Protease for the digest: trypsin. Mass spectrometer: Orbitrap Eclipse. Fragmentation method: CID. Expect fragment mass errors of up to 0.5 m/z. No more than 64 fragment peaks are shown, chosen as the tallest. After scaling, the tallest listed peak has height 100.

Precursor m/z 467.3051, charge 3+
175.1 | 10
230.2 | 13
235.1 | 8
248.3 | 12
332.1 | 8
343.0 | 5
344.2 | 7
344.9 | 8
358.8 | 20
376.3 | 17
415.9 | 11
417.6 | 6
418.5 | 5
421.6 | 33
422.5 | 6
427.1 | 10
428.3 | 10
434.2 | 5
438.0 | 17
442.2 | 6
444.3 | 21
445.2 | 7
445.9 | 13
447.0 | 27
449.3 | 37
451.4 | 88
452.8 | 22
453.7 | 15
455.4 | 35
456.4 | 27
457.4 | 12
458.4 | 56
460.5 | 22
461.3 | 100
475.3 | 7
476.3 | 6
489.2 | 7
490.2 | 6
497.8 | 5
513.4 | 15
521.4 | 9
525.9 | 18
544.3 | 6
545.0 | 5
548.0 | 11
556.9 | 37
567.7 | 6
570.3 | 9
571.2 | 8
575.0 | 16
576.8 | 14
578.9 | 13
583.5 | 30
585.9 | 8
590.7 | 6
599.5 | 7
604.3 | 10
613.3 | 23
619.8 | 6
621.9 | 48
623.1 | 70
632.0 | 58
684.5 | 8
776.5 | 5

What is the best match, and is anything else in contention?
(tmt)-EK(tmt)PVLSIR 0.95

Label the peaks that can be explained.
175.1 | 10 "y1"
230.2 | 13 "unassigned"
235.1 | 8 "unassigned"
248.3 | 12 "unassigned"
332.1 | 8 "unassigned"
343.0 | 5 "y6²⁺"
344.2 | 7 "unassigned"
344.9 | 8 "unassigned"
358.8 | 20 "b2²⁺"
376.3 | 17 "unassigned"
415.9 | 11 "unassigned"
417.6 | 6 "unassigned"
418.5 | 5 "unassigned"
421.6 | 33 "unassigned"
422.5 | 6 "unassigned"
427.1 | 10 "unassigned"
428.3 | 10 "unassigned"
434.2 | 5 "unassigned"
438.0 | 17 "unassigned"
442.2 | 6 "unassigned"
444.3 | 21 "unassigned"
445.2 | 7 "unassigned"
445.9 | 13 "unassigned"
447.0 | 27 "unassigned"
449.3 | 37 "unassigned"
451.4 | 88 "unassigned"
452.8 | 22 "unassigned"
453.7 | 15 "unassigned"
455.4 | 35 "unassigned"
456.4 | 27 "unassigned"
457.4 | 12 "unassigned"
458.4 | 56 "unassigned"
460.5 | 22 "unassigned"
461.3 | 100 "precursor-H2O³⁺"
475.3 | 7 "unassigned"
476.3 | 6 "unassigned"
489.2 | 7 "unassigned"
490.2 | 6 "unassigned"
497.8 | 5 "unassigned"
513.4 | 15 "b5²⁺"
521.4 | 9 "y7²⁺"
525.9 | 18 "unassigned"
544.3 | 6 "unassigned"
545.0 | 5 "unassigned"
548.0 | 11 "b6-H2O²⁺"
556.9 | 37 "b6²⁺"
567.7 | 6 "unassigned"
570.3 | 9 "unassigned"
571.2 | 8 "unassigned"
575.0 | 16 "unassigned"
576.8 | 14 "unassigned"
578.9 | 13 "unassigned"
583.5 | 30 "unassigned"
585.9 | 8 "unassigned"
590.7 | 6 "unassigned"
599.5 | 7 "unassigned"
604.3 | 10 "unassigned"
613.3 | 23 "b7²⁺"
619.8 | 6 "unassigned"
621.9 | 48 "unassigned"
623.1 | 70 "unassigned"
632.0 | 58 "unassigned"
684.5 | 8 "y6"
776.5 | 5 "unassigned"

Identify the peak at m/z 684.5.
For m/z 684.5, the assignment is y6: the last 6 residues (PVLSIR), charge 1+.